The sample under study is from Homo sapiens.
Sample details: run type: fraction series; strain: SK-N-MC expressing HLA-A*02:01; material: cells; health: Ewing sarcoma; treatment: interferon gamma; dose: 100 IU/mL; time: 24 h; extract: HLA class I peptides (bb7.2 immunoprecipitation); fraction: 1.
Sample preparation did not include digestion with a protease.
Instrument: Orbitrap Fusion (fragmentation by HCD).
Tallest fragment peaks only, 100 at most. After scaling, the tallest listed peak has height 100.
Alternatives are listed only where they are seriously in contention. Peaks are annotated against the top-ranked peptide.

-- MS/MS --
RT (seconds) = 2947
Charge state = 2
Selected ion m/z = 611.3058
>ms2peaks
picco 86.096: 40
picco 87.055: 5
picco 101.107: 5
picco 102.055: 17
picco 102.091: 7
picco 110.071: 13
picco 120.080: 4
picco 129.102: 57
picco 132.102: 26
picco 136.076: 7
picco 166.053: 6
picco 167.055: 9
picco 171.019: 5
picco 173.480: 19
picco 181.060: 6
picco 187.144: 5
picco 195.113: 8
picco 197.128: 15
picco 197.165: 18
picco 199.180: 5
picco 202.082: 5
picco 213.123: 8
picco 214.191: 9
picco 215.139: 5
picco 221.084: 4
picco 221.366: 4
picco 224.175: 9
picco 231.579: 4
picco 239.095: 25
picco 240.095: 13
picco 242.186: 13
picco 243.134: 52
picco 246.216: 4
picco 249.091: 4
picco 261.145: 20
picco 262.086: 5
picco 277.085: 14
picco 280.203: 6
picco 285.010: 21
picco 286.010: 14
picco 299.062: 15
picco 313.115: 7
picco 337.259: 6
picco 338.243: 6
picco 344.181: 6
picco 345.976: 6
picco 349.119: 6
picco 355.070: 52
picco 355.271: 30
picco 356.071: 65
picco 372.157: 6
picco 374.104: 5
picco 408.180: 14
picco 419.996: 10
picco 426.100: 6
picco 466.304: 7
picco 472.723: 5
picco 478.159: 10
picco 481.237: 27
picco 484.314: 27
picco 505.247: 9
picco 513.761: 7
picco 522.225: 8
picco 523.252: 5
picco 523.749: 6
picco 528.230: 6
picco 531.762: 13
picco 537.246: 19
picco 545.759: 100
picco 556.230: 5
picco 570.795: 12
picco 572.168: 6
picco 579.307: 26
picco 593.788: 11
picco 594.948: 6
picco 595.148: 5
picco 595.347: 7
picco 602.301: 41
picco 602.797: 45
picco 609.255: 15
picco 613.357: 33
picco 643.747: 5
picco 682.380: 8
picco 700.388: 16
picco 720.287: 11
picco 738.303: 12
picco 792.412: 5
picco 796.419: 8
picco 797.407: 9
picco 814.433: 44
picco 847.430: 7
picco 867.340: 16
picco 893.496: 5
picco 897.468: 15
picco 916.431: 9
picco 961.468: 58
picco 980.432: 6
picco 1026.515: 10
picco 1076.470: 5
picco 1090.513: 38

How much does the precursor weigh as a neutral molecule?
That works out to 1220.597 Da: (m/z − 1.00728) × 2.

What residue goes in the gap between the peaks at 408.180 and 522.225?
It works out to 114.045, which fits asparagine (N) (residue mass 114.043).

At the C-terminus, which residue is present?
Leucine or isoleucine, written L/I.

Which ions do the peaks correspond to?
86.096: immonium L/I; 87.055: immonium N; 101.107: a1; 102.055: immonium E; 132.102: y1; 202.082: internal SN; 214.191: a2; 224.175: b2-18; 242.186: b2; 243.134: y2-18; 249.091: internal M[Oxidation]E-28; 261.145: y2; 262.086: internal NM[Oxidation]; 277.085: internal M[Oxidation]E; 337.259: b3-18; 338.243: b3-17; 344.181: y3-64; 349.119: internal SNM[Oxidation]; 355.271: b3; 408.180: y3; 466.304: b4-18; 472.723: b8-17(2+); 478.159: internal ESNM[Oxidation]; 481.237: b8(2+); 484.314: b4; 522.225: y4; 537.246: b9-17(2+); 545.759: b9(2+); 579.307: p-64(2+); 595.347: b5-18; 602.301: p-18(2+); 602.797: p-17(2+); 609.255: y5; 613.357: b5; 682.380: b6-18; 700.388: b6; 720.287: y6-18; 738.303: y6; 796.419: b7-18; 797.407: b7-17; 814.433: b7; 867.340: y7; 897.468: b8-64; 916.431: y8-64; 961.468: b8; 980.432: y8; 1026.515: b9-64; 1090.513: b9

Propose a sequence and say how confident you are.
KLLEESNM[Oxidation]EL
Match probability: 99%

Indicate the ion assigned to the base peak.
The ion b9(2+) accounts for m/z 545.759: the first 9 residues (KLLEESNME), charge 2+.

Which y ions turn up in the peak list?
y1, y2, y3, y4, y5, y6, y7 and y8.